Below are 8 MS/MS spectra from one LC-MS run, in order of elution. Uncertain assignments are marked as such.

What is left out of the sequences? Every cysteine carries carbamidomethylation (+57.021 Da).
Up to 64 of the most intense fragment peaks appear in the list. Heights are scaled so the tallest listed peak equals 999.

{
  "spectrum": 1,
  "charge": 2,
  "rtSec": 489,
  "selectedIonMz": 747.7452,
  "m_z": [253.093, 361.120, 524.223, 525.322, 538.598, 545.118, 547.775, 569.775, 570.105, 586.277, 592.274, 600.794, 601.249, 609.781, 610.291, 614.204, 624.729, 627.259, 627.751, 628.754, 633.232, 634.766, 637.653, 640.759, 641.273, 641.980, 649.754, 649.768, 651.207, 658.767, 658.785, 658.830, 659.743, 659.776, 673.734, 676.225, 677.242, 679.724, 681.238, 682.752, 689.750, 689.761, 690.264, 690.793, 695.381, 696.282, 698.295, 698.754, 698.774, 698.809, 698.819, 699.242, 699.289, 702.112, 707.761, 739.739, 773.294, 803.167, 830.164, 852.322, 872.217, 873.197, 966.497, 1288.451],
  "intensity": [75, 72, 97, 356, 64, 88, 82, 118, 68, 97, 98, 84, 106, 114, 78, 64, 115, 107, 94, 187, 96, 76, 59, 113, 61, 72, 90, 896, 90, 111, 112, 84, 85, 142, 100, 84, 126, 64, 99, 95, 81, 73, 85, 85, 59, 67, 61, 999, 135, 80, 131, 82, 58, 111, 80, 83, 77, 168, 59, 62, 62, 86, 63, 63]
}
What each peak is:
  525.322 y_4
  253.093 b_2
  702.112 b_5
  803.167 b_6
  695.381 y_6-H3PO4
  698.754 precursor-H3PO4^2+
ID: HDS(+79.97)S(+79.97)DTS(+79.97)PPRR, probability 0.30

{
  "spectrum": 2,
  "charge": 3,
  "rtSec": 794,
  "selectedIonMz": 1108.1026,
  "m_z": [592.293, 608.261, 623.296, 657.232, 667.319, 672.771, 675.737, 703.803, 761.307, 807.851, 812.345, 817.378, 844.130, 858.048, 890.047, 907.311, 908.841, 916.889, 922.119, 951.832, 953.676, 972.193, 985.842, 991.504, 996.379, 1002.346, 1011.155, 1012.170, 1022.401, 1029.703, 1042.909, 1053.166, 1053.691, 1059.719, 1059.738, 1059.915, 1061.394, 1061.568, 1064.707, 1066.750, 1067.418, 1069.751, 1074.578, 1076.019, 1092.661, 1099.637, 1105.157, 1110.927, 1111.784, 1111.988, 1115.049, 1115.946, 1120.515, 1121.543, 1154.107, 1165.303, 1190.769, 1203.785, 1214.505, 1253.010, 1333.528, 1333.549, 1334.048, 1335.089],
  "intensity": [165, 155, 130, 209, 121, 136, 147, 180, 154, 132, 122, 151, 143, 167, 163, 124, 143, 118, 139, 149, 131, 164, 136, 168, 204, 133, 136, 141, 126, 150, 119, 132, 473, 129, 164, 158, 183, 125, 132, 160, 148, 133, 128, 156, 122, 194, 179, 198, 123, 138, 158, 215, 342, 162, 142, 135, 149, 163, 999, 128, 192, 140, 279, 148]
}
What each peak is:
  1061.394 y_8
ID: CPSVCHRGSCYPCPETVDVKCNCGNT(+79.97)K, probability 0.30; else AGWQSY(+79.97)VDNLMCDGCCQEAAIVGYCDAK picked at isotope +1, probability 0.10

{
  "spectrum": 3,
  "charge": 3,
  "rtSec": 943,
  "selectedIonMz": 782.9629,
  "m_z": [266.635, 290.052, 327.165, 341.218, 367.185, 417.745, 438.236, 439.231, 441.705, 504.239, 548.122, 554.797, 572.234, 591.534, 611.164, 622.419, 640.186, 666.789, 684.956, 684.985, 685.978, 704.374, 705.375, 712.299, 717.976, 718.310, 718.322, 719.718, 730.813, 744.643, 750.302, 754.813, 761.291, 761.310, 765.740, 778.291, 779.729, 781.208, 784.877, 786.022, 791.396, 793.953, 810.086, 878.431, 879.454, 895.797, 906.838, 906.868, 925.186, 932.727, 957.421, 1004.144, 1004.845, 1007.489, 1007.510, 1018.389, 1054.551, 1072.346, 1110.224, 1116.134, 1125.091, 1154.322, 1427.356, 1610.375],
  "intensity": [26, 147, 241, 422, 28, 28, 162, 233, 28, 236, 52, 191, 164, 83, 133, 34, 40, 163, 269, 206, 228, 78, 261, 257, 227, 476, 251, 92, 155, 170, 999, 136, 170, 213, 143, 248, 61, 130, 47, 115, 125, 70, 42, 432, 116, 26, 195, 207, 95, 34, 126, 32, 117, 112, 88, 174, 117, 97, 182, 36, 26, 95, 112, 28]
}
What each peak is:
  341.218 y_3
  704.374 y_6
  791.396 y_7
  878.431 y_8
  1007.489 y_9
  504.239 y_9^2+
  906.838 y_16^2+
  761.291 b_7
  1072.346 b_10
  1018.389 y_19-H3PO4^2+
  611.164 b_11-H2O^2+
  750.302 precursor-H3PO4^3+
ID: GRGPS(+79.97)PEGS(+79.97)SS(+79.97)TESSPEHPPK, probability 0.30; else GRGPS(+79.97)PEGSS(+79.97)S(+79.97)TESSPEHPPK, probability 0.30; else GRGPS(+79.97)PEGS(+79.97)SST(+79.97)ESSPEHPPK, probability 0.10; else GRGPS(+79.97)PEGSS(+79.97)ST(+79.97)ESSPEHPPK, probability 0.10

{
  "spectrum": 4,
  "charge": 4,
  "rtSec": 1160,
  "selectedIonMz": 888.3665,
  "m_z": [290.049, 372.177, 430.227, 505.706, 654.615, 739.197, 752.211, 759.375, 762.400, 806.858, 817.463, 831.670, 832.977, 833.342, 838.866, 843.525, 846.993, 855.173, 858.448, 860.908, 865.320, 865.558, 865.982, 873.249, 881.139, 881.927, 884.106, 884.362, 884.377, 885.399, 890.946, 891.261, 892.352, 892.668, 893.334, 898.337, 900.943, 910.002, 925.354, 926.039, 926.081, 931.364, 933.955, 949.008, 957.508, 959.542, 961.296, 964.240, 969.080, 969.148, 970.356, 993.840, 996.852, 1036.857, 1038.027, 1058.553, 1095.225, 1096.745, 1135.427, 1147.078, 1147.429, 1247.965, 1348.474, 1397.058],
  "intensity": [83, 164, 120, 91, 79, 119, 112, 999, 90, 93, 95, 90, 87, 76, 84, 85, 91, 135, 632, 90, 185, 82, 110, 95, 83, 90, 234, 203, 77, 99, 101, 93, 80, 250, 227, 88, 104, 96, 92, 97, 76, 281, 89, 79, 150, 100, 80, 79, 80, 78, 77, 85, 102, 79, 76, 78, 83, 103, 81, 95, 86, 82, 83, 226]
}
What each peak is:
  759.375 y_7
  858.448 y_8
  957.508 y_9
  1058.553 y_10
  865.320 b_24^3+
  898.337 b_25^3+
  931.364 b_26^3+
  873.249 b_7-NH3
  884.106 precursor-NH3^4+
  884.362 precursor-NH3^4+ M+1
ID: S(+79.97)S(+79.97)SQRSPS(+79.97)PGPNHTSNSSNASNATVVPQNSSAR, probability 0.10; else S(+79.97)S(+79.97)SQRS(+79.97)PSPGPNHTSNSSNASNATVVPQNSSAR, probability 0.10; else S(+79.97)SSQRSPS(+79.97)PGPNHTSNS(+79.97)SNASNATVVPQNSSAR, probability 0.05; else S(+79.97)SSQRS(+79.97)PSPGPNHTSNS(+79.97)SNASNATVVPQNSSAR, probability 0.05

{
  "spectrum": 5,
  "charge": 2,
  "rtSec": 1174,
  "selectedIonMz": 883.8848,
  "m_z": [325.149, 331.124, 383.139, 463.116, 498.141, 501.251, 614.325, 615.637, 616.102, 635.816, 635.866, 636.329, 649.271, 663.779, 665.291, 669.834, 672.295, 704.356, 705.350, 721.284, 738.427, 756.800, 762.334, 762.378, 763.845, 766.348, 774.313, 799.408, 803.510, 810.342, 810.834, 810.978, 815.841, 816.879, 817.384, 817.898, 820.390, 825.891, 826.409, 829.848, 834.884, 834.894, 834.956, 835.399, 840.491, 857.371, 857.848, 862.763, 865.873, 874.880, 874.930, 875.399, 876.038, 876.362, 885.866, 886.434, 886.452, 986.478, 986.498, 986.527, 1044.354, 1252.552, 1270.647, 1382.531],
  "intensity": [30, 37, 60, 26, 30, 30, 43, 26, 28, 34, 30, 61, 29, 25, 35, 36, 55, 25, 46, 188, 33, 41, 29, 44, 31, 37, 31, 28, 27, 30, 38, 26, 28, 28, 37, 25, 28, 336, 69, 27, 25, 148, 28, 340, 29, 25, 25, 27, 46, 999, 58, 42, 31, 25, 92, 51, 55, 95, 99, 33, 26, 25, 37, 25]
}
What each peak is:
  986.498 y_9
  1252.552 y_11
  762.334 y_14^2+
  331.124 b_3
  1382.531 b_13
  810.834 b_15^2+
  669.834 y_13-H3PO4^2+
  810.342 y_15-H2O^2+
  834.894 precursor-H3PO4^2+
  874.880 precursor-H2O^2+
ID: ENSSPS(+79.97)VTSANLDHTK, probability 0.25; else ENSS(+79.97)PSVTSANLDHTK, probability 0.10

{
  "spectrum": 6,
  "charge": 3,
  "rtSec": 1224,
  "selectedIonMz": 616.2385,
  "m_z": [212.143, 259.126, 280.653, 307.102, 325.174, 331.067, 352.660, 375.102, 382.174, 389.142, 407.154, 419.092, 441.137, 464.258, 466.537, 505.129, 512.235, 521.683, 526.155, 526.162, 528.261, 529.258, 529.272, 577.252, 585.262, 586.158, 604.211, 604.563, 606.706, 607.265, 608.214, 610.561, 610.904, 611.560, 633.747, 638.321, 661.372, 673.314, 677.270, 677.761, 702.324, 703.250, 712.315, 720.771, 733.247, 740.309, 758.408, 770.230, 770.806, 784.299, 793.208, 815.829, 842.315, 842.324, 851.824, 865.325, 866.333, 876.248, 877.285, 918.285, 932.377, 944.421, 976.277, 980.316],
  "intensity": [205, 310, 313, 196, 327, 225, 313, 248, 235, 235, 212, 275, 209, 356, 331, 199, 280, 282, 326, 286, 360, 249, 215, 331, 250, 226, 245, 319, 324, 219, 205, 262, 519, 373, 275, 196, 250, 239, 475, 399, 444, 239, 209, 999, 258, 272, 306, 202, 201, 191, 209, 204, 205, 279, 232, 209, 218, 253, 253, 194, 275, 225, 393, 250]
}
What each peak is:
  528.261 y_4
  702.324 y_6
  512.235 y_9^2+
  633.747 y_10^2+
  677.270 y_11^2+
  720.771 y_12^2+
  407.154 b_3
  464.258 y_4-CH4SO
  638.321 y_6-CH4SO
  389.142 b_3-H2O
  980.316 b_8-H2O
  610.561 precursor-NH3^3+
ID: ENYSSY(+79.97)SSFSSPHM(+15.99)K, probability 0.80

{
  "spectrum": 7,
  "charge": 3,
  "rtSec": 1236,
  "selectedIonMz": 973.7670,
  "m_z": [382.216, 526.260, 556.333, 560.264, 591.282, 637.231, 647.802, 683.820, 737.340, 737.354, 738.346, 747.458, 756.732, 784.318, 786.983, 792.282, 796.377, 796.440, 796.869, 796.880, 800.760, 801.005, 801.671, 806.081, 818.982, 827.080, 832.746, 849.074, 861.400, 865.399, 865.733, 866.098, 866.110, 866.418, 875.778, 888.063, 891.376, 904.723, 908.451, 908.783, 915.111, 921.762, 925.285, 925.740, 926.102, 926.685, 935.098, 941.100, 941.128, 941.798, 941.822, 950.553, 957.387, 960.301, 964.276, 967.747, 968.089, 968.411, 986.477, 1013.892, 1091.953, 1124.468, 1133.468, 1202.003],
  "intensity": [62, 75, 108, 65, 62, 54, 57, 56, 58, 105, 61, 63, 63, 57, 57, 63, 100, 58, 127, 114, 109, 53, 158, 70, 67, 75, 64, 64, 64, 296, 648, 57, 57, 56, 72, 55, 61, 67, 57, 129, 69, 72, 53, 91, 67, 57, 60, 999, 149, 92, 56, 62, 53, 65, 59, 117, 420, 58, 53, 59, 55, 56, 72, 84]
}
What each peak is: no assignments
ID: unassigned

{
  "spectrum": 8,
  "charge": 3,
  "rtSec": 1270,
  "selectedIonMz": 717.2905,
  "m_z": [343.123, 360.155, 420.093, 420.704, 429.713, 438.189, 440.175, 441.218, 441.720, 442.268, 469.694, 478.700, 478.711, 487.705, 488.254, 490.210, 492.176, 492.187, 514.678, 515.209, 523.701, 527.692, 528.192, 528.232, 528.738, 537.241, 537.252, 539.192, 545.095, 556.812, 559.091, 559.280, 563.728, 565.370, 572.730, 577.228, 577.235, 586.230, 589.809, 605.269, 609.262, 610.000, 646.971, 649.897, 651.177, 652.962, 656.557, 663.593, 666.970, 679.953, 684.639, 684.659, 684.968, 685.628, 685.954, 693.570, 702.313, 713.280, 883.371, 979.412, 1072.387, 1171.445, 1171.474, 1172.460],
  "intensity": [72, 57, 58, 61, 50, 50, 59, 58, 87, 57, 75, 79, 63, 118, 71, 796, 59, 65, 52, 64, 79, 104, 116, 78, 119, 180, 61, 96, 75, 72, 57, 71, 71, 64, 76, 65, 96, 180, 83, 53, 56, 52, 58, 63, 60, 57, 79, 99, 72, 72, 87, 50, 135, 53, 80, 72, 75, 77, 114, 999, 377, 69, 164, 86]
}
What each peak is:
  442.268 y_4
  609.262 y_5
  979.412 y_9
  490.210 y_9^2+
  539.192 b_4
  1072.387 b_9
  1171.445 b_10
  586.230 b_10^2+
  441.218 b_4-H3PO4
  492.176 b_8-H2O^2+
  487.705 b_9-H3PO4^2+
  527.692 b_9-H2O^2+
  528.192 b_9-NH3^2+
  537.241 b_10-H3PO4^2+
  577.228 b_10-H2O^2+
  684.639 precursor-H3PO4^3+
  684.968 precursor-H3PO4^3+ M+1
ID: RS(+79.97)SQPS(+79.97)PTAVPASDS(+79.97)PPTK, probability 0.25; else RSS(+79.97)QPS(+79.97)PTAVPASDS(+79.97)PPTK, probability 0.25

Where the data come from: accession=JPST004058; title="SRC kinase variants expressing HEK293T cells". The sample is from Homo sapiens. Recorded for this sample: strain: HEK293T; material: cell lysate; extract: TiO2 phosphopeptide enrichment. Digestion of the proteins employed trypsin.